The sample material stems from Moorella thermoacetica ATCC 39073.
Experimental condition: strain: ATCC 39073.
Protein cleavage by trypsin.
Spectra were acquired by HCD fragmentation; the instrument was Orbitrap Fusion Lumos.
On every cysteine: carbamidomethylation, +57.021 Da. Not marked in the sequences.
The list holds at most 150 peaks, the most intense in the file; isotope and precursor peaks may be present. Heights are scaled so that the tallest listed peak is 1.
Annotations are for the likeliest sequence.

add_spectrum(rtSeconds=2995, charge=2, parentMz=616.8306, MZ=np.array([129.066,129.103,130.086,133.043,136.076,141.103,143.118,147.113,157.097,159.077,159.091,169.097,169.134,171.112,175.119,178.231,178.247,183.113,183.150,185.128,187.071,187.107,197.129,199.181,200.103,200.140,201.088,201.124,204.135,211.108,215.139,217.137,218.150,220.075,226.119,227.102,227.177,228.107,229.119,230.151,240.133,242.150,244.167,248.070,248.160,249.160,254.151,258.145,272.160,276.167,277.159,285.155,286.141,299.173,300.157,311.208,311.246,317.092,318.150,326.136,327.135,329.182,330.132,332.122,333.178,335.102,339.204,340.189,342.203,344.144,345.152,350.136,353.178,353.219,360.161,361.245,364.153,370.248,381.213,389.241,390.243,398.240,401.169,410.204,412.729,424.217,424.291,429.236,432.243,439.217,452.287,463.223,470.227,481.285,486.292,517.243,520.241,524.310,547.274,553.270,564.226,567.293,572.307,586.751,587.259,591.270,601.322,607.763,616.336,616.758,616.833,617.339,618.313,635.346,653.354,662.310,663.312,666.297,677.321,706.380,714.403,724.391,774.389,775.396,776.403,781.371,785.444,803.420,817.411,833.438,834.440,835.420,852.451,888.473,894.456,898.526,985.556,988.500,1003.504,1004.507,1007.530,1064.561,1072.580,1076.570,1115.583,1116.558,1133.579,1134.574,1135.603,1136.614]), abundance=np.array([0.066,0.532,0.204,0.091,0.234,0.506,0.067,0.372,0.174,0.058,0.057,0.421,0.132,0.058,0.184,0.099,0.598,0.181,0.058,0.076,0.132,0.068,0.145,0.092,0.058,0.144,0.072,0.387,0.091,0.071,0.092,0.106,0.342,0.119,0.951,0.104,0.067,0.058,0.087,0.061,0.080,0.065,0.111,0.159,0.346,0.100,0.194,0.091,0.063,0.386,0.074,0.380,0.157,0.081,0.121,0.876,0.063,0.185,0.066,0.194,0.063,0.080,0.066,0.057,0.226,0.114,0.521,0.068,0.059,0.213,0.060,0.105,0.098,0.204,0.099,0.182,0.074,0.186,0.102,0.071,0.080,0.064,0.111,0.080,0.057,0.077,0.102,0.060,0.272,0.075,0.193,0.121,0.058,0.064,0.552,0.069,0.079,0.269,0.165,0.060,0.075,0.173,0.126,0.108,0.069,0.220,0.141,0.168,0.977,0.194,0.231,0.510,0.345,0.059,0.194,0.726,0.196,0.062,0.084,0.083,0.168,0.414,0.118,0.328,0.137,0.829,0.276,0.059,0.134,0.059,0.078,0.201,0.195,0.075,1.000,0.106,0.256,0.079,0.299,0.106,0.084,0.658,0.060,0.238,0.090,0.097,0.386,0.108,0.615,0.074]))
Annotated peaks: 147.113 [y1 +K], 218.150 [y2 +A], 333.178 [y3 +D], 432.243 [y4 +V], 547.274 [y5 +D], 781.371 [y7 +YA], 894.456 [y8 +I], 1064.561 [y10 +GI], 1135.603 [y11 +A], 169.097 [b2 +PA], 226.119 [b3 +G], 339.204 [b4 +I], 452.287 [b5 +I], 129.103 [y1-H2O], 130.086 [y1-NH3], 200.140 [y2-H2O], 201.124 [y2-NH3], 439.217 [y8-NH3(2+)], 141.103 [a2], 311.208 [a4], 424.291 [a5], 616.833 [prec(2+)], 242.150 [int. AGI], 286.141 [int. ADV], 330.132 [int. DVD], 350.136 [int. YAD], 401.169 [int. ADVD], 463.223 [int. IYAD], 136.076 [Y immonium], 1136.614 [y11+i]
Ranked matches:
- PAGIIYADVDAK | very strong, 99%
Chemical formula: C56H89N13O18 | Monoisotopic mass: 1231.6449 Da | Precursor error: +1.5 ppm | Intensity explained: 37% | Cleavages seen: 10 of 11 | Residues the ladder does not order: Y6-A7